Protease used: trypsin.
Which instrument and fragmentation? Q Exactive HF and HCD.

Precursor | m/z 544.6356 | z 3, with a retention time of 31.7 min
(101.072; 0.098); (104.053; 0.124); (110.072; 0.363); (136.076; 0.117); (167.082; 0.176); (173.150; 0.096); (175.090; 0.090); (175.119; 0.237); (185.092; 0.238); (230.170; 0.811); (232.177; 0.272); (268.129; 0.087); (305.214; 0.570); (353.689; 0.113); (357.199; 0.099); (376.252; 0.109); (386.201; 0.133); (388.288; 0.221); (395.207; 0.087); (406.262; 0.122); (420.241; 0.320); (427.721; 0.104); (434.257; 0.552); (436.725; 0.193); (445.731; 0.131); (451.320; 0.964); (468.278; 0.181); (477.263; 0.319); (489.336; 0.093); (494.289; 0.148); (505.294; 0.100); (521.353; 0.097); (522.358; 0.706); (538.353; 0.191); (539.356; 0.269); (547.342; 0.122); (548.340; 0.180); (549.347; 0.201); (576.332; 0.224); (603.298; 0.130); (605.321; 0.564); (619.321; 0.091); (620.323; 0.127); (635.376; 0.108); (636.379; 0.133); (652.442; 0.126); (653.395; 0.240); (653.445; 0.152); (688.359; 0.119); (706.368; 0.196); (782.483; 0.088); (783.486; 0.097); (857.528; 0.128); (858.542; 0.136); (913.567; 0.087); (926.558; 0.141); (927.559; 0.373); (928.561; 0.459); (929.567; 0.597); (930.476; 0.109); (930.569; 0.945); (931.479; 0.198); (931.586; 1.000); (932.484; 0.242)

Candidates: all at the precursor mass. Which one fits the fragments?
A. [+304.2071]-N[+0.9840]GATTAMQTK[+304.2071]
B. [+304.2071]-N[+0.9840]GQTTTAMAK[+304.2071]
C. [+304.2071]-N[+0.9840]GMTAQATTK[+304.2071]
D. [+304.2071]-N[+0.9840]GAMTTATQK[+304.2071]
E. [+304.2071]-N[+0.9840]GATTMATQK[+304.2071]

Option B, [+304.2071]-N[+0.9840]GQTTTAMAK[+304.2071]. Counting the matched b and y ions gives 3 for A, 7 for B, 3 for C, 3 for D and 3 for E.

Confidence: very high
Peak identities:
451.32 y1
522.36 y2
305.21 whole tag
605.32 b3
420.24 b1
477.26 b2
653.40 y3
706.37 b4
104.05 imm M
688.36 b4-H2O
101.07 imm Q